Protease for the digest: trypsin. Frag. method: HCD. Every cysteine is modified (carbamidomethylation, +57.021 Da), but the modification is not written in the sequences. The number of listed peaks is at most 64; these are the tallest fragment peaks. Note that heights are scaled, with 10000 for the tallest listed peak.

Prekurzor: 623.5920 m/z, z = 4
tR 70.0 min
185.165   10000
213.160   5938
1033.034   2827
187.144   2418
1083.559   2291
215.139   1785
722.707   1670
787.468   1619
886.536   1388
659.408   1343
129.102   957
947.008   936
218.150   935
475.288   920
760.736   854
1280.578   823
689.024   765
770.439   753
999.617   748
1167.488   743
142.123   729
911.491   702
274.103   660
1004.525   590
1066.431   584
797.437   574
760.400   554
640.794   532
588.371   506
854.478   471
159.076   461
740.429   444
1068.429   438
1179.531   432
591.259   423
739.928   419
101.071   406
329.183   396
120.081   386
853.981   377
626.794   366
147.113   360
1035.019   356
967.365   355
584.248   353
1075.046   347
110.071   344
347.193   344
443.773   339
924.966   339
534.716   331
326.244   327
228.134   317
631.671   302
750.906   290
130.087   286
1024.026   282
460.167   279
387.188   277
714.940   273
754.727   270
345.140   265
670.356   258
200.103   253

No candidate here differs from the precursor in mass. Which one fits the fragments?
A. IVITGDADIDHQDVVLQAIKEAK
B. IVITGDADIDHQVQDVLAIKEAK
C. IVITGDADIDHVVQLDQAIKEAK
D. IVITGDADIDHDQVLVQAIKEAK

(D)
b and y ions matched: 22 for A, 20 for B, 21 for C and 24 for D.

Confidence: 99%
Peaks accounted for: y1 147.113, y2 218.150, y3 347.193, y4 475.288, y5 588.371, y6 659.408, y7 787.468, y8 886.536, y8++ 443.773, y9 999.617, y13++ 739.928, y14++ 797.437, y15++ 853.981, y16++ 911.491, y17++ 947.008, y17+++ 631.671, y18++ 1004.525, y19++ 1033.034, y19+++ 689.024, y20++ 1083.559, y20+++ 722.707, y21+++ 760.400, b2 213.160, b3 326.244, y1-H2O 129.102, y1-NH3 130.087, y3-H2O 329.183, y7-NH3 770.439, y19-H2O++ 1024.026, y20-NH3++ 1075.046, a2 185.165, int(TG) 159.076, int(IT-CO) 187.144, int(QA) 200.103, int(IT) 215.139, int(QV) 228.134, int(TGD) 274.103, int(TGDA) 345.140, int(ITGD) 387.188, Q immonium 101.071, H immonium 110.071, y13++ 13C 740.429, y21+++ 13C 760.736, y15++ 13C 854.478